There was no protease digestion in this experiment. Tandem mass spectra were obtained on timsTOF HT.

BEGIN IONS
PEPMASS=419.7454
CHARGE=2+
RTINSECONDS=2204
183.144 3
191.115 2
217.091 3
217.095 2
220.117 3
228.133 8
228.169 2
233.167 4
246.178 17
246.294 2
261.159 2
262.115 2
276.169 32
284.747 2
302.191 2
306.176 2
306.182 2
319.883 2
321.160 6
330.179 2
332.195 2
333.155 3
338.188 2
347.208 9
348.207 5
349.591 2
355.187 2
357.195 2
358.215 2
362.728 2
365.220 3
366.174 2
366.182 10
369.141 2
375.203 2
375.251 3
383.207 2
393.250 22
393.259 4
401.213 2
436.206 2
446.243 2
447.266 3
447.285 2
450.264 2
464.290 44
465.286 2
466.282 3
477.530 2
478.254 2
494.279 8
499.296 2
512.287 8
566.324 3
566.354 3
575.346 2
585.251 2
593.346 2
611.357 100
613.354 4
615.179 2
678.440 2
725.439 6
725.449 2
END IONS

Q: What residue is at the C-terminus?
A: V = valine.

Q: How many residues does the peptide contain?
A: 8 residues in total.

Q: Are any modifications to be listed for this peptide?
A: No, nothing to report.

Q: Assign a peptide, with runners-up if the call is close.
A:
* GGIFAFKV (99%)

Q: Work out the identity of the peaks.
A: y2 at 246.178; y3 at 393.250; y4 at 464.290; y5 at 611.357; y5 2+ at 306.182; y6 2+ at 362.728; b3 at 228.133; b4 at 375.203; b5 at 446.243; y2-H2O at 228.169; y4-NH3 at 447.266; b4-H2O at 357.195; a4 at 347.208; IF-CO internal at 233.167; IF internal at 261.159; FK internal at 276.169; IFA internal at 332.195; FAF internal at 366.182; FAFK internal at 494.279